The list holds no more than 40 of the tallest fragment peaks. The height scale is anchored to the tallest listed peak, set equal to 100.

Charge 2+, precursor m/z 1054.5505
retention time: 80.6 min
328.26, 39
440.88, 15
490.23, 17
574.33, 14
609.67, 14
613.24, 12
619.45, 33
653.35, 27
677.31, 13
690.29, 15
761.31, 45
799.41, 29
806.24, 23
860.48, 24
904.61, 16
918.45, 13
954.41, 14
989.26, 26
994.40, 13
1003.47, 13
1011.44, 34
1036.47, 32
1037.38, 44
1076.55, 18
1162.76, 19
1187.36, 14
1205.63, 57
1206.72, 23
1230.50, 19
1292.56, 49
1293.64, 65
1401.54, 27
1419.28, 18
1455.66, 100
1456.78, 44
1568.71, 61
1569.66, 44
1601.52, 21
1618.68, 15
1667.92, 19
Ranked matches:
1) NNVLVLYSESEVAAESHLK[+6.0201]: 99%
Mods: a heavy SILAC label on K19 | Formula: C86[13C]6H148N24O32 | Monoisotopic mass: 2107.0893 Da | Error: -1.3 ppm | Explained intensity: 62% | Source protein: Protein disulfide-isomerase A5 (Pdia5, Q921X9) | Position in protein: 45-63 | Precursor neutral mass: 2107.086 Da | Residues the ladder does not order: N1-V3, S10-E11, S16-K19
Matched peaks: y4 (490.23), y5 (619.45), y6 (690.29), y7 (761.31), y8 (860.48), y10 (1076.55), y11 (1205.63), y12 (1292.56), y13 (1455.66), y14 (1568.71), y15 (1667.92), b3 (328.26), b6 (653.35), b15 (1618.68), b7-NH3 (799.41), b11-H2O (1230.50), b13-NH3 (1401.54), y11 iso1 (1206.72), y13 iso1 (1456.78), y14 iso1 (1569.66)

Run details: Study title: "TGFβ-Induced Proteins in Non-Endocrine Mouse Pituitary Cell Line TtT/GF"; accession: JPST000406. The sample under study is from Mus musculus. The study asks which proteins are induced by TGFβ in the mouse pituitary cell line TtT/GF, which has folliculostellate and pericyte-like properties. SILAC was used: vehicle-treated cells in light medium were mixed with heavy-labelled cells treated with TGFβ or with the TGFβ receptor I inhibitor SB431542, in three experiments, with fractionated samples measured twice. Conditions of this sample: strain: TtT/GF; material: cultured cells; silac mix: vehicle (light) and TGFβ (heavy); fraction: fraction 5. Proteins were digested with trypsin. The instrument in this experiment was LTQ Orbitrap. Expect fragment mass errors of up to 0.5 m/z.